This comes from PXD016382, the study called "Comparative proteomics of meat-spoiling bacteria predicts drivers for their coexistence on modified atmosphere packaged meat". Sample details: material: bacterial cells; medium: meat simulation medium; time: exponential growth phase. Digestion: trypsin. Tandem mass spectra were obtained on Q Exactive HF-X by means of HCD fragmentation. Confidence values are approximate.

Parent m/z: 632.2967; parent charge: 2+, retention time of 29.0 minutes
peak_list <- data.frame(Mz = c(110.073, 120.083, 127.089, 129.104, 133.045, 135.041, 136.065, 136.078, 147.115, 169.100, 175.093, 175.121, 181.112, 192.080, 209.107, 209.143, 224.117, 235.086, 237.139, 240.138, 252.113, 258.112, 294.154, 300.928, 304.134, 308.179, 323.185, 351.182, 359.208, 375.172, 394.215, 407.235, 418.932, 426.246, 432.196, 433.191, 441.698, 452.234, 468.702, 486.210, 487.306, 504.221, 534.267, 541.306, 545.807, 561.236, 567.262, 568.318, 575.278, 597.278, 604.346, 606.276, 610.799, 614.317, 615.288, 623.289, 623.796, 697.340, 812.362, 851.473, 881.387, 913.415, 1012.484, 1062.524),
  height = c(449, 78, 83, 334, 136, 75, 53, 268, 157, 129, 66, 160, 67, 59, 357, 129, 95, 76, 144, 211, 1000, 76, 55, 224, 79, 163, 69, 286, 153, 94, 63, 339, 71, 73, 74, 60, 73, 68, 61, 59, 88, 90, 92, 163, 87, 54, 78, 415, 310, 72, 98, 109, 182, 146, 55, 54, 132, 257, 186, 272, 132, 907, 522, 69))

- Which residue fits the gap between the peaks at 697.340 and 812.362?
  The difference is 115.022, which corresponds to aspartate (D), residue mass 115.027.

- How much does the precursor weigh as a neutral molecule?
  (m/z − 1.00728) × 2 = 1262.579 Da.

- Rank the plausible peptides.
  [Carbamyl]-AHVTDYSNASR
Posterior probability: 85%
Close rivals: another sequence or form (confidence 15%)

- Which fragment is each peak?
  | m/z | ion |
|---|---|
| 110.073 | immonium H |
| 136.078 | immonium Y |
| 175.121 | y1 |
| 209.143 | int HV-CO |
| 224.117 | a2 |
| 237.139 | int HV |
| 252.113 | b2 |
| 323.185 | a3 |
| 351.182 | b3 |
| 452.234 | b4 |
| 534.267 | y5 |
| 567.262 | b5 |
| 575.278 | y10²⁺ |
| 623.289 | precursor-H2O²⁺ |
| 697.340 | y6 |
| 812.362 | y7 |
| 913.415 | y8 |
| 1012.484 | y9 |

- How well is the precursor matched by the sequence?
  Calc. m/z 632.2893, error +11.8 ppm.